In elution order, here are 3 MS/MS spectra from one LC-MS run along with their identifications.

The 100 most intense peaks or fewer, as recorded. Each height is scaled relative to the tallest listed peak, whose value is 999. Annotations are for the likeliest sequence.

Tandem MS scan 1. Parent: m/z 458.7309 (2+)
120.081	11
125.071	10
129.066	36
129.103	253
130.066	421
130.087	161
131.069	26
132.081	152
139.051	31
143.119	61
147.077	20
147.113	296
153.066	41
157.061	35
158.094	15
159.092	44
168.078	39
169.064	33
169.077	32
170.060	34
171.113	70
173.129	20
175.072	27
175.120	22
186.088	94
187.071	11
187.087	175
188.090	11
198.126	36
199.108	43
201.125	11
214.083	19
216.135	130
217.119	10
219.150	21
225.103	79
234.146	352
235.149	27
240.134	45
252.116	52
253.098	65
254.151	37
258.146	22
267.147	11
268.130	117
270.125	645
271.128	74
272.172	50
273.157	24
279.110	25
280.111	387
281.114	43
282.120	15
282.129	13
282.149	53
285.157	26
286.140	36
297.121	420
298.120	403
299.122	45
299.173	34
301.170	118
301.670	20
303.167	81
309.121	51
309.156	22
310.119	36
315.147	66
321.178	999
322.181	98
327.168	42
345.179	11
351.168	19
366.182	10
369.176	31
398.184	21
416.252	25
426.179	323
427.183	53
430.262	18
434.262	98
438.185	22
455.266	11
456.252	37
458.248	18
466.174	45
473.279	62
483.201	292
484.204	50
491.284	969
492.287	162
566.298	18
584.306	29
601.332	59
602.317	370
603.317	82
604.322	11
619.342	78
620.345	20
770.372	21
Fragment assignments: y1 +K = 147.113; y2 +S = 234.146; y3 +S = 321.178; y4 +L = 434.262; y5 +G = 491.284; y6 +Q = 619.342; b2 +(-17.03)-QW = 298.120; b3 +Q = 426.179; b4 +G = 483.201; y1-18 = 129.103; y1-17 = 130.087; y2-18 = 216.135; y2-17 = 217.119; y3-18 = 303.167; y4-18 = 416.252; y6-18 = 601.332; y6-17 = 602.317; y6-18(2+) = 301.170; b2-18 = 280.111; b4-17 = 466.174; a2 = 270.125; a3 = 398.184; int GL-28 = 143.119; int SS-28 = 147.077; int SS-18 = 157.061; int QG-28 = 158.094; int GL = 171.113; int LS-28 = 173.129; int SS = 175.072; int QG = 186.088; int LS = 201.125; int GLS-18 = 240.134; int GLS = 258.146; int QGL = 299.173; int WQ = 315.147; int GLSS = 345.179; Imm-W = 159.092; y2 isotope = 235.149; a2 isotope = 271.128; b2-18 isotope = 281.114; b2-18 2nd isotope = 282.120; b2 isotope = 299.122; y6-18(2+) isotope = 301.670; y3 isotope = 322.181; b3 isotope = 427.183; b4 isotope = 484.204; y5 isotope = 492.287; y6-17 isotope = 603.317; y6-17 2nd isotope = 604.322; y6 isotope = 620.345
Match: (-17.03)-QWQGLSSK - 99%
Modified residues: cyclisation to pyroglutamate on the N-terminus | Calculated mass: 915.4450 Da | Mass error: +2.4 ppm

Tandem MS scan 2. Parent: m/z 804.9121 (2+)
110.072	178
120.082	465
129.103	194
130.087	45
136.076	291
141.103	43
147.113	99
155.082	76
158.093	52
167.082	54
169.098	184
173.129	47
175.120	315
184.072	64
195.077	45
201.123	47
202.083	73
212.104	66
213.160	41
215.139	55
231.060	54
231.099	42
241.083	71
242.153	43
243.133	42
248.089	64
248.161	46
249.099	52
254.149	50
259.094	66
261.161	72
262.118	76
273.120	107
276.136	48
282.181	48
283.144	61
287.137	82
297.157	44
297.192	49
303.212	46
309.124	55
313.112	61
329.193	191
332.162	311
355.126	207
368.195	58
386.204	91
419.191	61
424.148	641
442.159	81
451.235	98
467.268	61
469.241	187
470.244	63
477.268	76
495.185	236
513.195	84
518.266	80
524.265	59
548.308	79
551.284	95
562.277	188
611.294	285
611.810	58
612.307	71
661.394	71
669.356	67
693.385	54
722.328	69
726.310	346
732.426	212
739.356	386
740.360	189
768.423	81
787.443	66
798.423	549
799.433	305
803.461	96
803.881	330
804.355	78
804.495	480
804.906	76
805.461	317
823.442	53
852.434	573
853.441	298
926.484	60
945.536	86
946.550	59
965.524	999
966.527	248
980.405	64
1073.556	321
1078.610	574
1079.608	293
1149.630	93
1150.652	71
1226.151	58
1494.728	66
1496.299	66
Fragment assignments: y1 +R = 175.120; y3 +WY = 524.265; y4 +S = 611.294; y5 +Q = 739.356; y6 +I = 852.434; y7 +I = 965.524; y8 +I = 1078.610; b2 +EE = 259.094; y1-17 = 158.093; y5-17 = 722.328; b2-18 = 241.083; b3-18 = 355.126; b4-18 = 442.159; b5-18 = 513.195; a2 = 231.099; parent(2+) = 804.906; int NSA = 273.120; int NSAI = 386.204; Imm-Y = 136.076; y5 isotope = 740.360; y6 isotope = 853.441; y7 isotope = 966.527; y8 isotope = 1079.608
Match: EENSAIIIQSWYR - 90%
Modified residues: none | Calculated mass: 1607.7944 Da | Mass error: +9.5 ppm

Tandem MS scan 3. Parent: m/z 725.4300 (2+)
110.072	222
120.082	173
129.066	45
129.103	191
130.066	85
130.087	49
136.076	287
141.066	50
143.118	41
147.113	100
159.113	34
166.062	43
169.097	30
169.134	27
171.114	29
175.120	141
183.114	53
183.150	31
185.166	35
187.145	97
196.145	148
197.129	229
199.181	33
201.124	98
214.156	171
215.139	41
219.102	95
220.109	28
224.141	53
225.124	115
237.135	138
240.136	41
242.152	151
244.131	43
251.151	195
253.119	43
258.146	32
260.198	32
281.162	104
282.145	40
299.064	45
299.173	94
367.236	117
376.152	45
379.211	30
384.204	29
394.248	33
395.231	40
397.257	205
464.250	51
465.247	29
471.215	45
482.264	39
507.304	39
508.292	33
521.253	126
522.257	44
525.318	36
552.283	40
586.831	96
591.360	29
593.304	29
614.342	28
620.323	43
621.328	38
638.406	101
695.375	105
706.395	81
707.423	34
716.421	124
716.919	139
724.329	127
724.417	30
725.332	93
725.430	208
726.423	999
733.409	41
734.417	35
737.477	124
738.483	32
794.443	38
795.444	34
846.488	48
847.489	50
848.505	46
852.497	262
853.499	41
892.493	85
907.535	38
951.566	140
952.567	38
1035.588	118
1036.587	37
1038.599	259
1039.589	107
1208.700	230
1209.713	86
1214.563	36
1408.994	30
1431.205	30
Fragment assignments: y1 +K = 147.113; y2 +L = 260.198; y3 +H = 397.257; y4 +Q = 525.318; y5 +L = 638.406; y6 +V = 737.477; y7 +D = 852.497; y8 +V = 951.566; y9 +S = 1038.599; y11 +GL = 1208.700; b2 +QL = 242.152; b3 +G = 299.173; y1-18 = 129.103; y1-17 = 130.087; y4-18 = 507.304; y4-17 = 508.292; b2-18 = 224.141; b2-17 = 225.124; b3-18 = 281.162; b3-17 = 282.145; b4-18 = 394.248; b4-17 = 395.231; b5-17 = 482.264; b7-18 = 695.375; b8-18 = 794.443; b9-18 = 907.535; b10-18 = 1035.588; b11-18(2+) = 586.831; a2 = 214.156; parent-18(2+) = 716.421; parent-17(2+) = 716.919; parent(2+) = 725.430; int LG-28 = 143.118; int LG = 171.114; int LS-18 = 183.114; int LS = 201.124; int GLS-18 = 240.136; int HL = 251.151; int GLS = 258.146; int LQH = 379.211; Imm-H = 110.072; y6 isotope = 738.483; b8-18 isotope = 795.444; y7 isotope = 853.499; y8 isotope = 952.567; b10-18 isotope = 1036.587; y11 isotope = 1209.713
Match: QLGLSVDVLQHLK - 99%
Modified residues: none | Calculated mass: 1448.8351 Da | Mass error: +7.1 ppm

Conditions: The sample was taken from Homo sapiens. The protease here was trypsin. Fragmentation type: HCD.